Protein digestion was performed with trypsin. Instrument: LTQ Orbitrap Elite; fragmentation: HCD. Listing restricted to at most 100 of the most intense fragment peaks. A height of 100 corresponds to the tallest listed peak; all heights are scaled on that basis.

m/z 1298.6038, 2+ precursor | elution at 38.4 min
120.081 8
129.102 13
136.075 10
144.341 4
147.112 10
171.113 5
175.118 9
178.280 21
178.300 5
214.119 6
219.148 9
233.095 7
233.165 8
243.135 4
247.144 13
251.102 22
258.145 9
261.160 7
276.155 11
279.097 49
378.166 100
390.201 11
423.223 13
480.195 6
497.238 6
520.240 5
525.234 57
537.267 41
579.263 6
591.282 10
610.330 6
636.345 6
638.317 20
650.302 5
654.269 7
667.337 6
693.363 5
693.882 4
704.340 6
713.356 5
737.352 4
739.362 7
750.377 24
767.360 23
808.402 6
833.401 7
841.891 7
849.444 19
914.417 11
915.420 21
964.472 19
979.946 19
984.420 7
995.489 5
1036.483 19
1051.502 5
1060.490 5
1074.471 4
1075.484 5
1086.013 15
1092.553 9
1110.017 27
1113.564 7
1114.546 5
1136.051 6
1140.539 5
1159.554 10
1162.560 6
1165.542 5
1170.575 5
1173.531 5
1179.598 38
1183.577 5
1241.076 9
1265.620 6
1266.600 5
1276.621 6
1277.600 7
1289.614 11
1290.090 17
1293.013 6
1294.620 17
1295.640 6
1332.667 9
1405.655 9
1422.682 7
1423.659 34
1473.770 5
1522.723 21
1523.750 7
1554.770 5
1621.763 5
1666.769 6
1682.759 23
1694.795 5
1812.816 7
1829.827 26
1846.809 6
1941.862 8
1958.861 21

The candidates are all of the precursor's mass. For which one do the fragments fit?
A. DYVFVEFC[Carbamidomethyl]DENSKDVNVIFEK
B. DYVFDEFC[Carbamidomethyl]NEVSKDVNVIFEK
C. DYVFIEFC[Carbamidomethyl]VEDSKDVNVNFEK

Choice C, DYVFIEFC[Carbamidomethyl]VEDSKDVNVNFEK.

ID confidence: 0.99
What each peak is:
* 120.08 = imm(F)
* 129.10 = y1-H2O
* 136.08 = imm(Y)
* 147.11 = y1
* 214.12 = VN internal
* 219.15 = VF-CO internal
* 233.17 = FI-CO internal
* 243.14 = IE internal
* 247.14 = VF internal
* 251.10 = a2
* 258.15 = y2-H2O
* 261.16 = FI internal
* 276.16 = y2
* 279.10 = b2
* 378.17 = b3
* 390.20 = FIE internal
* 423.22 = y3
* 497.24 = a4
* 520.24 = y4-NH3
* 525.23 = b4
* 537.27 = y4
* 636.35 = y5
* 638.32 = b5
* 739.36 = a6
* 750.38 = y6
* 767.36 = b6
* 841.89 = y14²⁺
* 849.44 = y7
* 914.42 = b7
* 915.42 = y15²⁺
* 964.47 = y8
* 979.95 = y16²⁺
* 1036.48 = y17²⁺
* 1074.47 = b8
* 1075.48 = b8+i
* 1092.55 = y9
* 1110.02 = y18²⁺
* 1159.55 = y19²⁺
* 1162.56 = y10-NH3
* 1173.53 = b9
* 1179.60 = y10
* 1241.08 = y20²⁺
* 1276.62 = y11-H2O
* 1277.60 = y11-NH3
* 1290.09 = prec-NH3²⁺
* 1294.62 = y11
* 1405.66 = y12-H2O
* 1423.66 = y12
* 1522.72 = y13
* 1682.76 = y14
* 1812.82 = y15-NH3
* 1829.83 = y15
* 1846.81 = b15
* 1941.86 = y16-NH3
* 1958.86 = y16